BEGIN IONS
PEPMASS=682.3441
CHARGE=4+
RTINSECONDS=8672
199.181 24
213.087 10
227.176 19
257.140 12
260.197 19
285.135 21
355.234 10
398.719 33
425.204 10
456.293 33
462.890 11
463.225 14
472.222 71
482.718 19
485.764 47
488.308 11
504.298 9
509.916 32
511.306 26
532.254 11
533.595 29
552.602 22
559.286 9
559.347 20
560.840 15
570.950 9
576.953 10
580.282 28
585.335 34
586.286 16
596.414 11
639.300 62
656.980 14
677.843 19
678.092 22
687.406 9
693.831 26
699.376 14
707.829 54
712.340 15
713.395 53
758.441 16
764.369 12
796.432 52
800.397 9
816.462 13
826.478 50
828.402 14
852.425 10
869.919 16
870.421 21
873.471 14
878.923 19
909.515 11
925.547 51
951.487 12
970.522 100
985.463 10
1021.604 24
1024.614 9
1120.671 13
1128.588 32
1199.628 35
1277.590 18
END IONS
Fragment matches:
260.197  y2 +IK
488.308  y4 +VE
559.347  y5 +A
687.406  y6 +Q
758.441  y7 +A
873.471  y8 +D
970.522  y9 +P
485.764  y9++
1128.588  y11 +GT
1199.628  y12 +A
285.135  b2 +HF
712.340  b6
425.204  b7++ +H
482.718  b8++ +D
532.254  b9++ +V
1277.590  b11 +VD
639.300  b11++
707.829  b12++ +H
472.222  b12+++
764.369  b13++ +L
509.916  b13+++
533.595  b14+++ +A
828.402  b15++ +G
552.602  b15+++
878.923  b16++ +T
586.286  b16+++
656.980  b18+++ +PD
869.919  b16-H2O++
257.140  a2
677.843  p-H2O++++
678.092  p-NH3++++
213.087  PD internal
870.421  b16-H2O++ isotope
Hits:
#1 HFQELGHDVVDHLAGTPDAQAVEIK | 99%
Modified residues: none; Chemical formula: C120H184N34O39; Theoretical neutral mass: 2725.3460 Da; Precursor mass error: +0.5 ppm; Matched intensity: 56%; Cleavages seen: 17 of 24; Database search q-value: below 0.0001; Source protein: Short stop, isoform H (shot, A1Z9J3); Position in protein: 5851-5875; Precursor neutral mass: 2725.347 Da
Likely also present: IIQKLPEQAVVLQEPIAR, charge 3, m/z 682.41; its peaks: b2 227.176, b3 355.234, y4 456.293, y5 585.335, b5 596.414, y6 713.395, y7 826.478, y8 925.547, b9 1021.604, y9 1024.614, b10 1120.671

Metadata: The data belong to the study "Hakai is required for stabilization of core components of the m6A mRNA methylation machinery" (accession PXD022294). This sample is of Drosophila melanogaster origin. Sample conditions: strain: S2R+; material: cells; genotype: control knockdown (lacZ dsRNA). The proteins had been digested by trypsin. Mass spectrometer: Q Exactive Plus. Fragmentation method: HCD.